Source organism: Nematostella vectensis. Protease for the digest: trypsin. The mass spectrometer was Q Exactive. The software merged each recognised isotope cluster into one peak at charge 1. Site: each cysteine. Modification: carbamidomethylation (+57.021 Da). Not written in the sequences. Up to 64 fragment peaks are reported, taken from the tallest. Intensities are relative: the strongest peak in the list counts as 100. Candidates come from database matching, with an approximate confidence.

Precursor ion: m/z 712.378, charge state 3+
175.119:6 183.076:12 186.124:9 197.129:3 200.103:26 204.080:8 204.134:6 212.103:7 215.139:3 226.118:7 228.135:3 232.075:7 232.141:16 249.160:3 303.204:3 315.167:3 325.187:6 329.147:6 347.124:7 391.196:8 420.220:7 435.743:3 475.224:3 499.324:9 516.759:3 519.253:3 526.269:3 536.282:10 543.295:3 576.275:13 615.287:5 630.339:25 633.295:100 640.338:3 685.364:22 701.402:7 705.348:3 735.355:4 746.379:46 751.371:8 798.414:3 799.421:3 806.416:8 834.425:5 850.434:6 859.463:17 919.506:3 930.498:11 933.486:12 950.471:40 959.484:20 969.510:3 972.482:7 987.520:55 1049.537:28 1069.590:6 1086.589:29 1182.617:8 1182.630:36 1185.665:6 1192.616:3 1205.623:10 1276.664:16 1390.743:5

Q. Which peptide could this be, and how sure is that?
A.
  AQEGKPNPQVVGALLGTQDGR, probability 99%

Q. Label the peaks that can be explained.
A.
  175.12 y1
  183.08 b2-NH3
  186.12 internal GK
  200.10 b2
  212.10 internal PN
  226.12 internal PQ
  228.14 internal QV
  232.14 y2
  315.17 internal EGK
  325.19 internal PQV
  329.15 b3
  475.22 y4
  516.76 b10-NH3(2+)
  536.28 internal PNPQV
  576.28 y5
  615.29 y6-H2O
  633.30 y6
  746.38 y7
  859.46 y8
  930.50 y9
  950.47 b9
  969.51 y10-H2O
  987.52 y10
  1049.54 b10
  1086.59 y11
  1185.67 y12
  1205.62 b12
  1276.66 b13